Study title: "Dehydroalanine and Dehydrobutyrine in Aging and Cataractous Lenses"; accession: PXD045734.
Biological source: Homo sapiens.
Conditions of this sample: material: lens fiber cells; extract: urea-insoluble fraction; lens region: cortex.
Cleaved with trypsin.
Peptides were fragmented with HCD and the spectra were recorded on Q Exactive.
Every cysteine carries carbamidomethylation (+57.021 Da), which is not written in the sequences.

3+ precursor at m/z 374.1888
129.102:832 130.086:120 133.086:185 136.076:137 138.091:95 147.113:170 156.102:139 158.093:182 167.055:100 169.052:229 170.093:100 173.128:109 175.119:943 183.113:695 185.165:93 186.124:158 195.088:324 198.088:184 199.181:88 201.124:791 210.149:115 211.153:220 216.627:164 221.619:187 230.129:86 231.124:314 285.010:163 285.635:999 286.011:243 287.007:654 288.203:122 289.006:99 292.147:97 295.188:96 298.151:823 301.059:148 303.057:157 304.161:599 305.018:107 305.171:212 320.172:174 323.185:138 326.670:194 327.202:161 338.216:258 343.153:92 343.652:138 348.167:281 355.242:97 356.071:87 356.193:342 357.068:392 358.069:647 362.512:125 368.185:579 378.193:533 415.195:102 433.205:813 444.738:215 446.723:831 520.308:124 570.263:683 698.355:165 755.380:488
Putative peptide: EVHGKHEER (confidence 99%)
Modified residues: none | Theoretical neutral mass: 1119.5421 Da | Precursor error: +2.2 ppm | Explained intensity: 50% | Backbone bonds with an ion: 7 of 8 | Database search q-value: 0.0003 | From protein: Alpha-crystallin B chain (CRYAB, P02511) | Protein positions: 99-107 | Specificity: one end was not made by the enzyme | Order not fixed by the main ion series: E1-V2
Peaks accounted for:
- y4++, 285.635
- y1, 175.119
- y7++, 446.723
- y7+++, 298.151
- y3, 433.205
- a2, 201.124
- y4, 570.263
- y2, 304.161
- parent-H2O+++, 368.185
- y6++, 378.193
- y6, 755.380
- int HG, 195.088
- b3-H2O, 348.167
- y1-NH3, 158.093
- y5, 698.355
- int GK, 186.124
- int HGK, 323.185
- y3-H2O, 415.195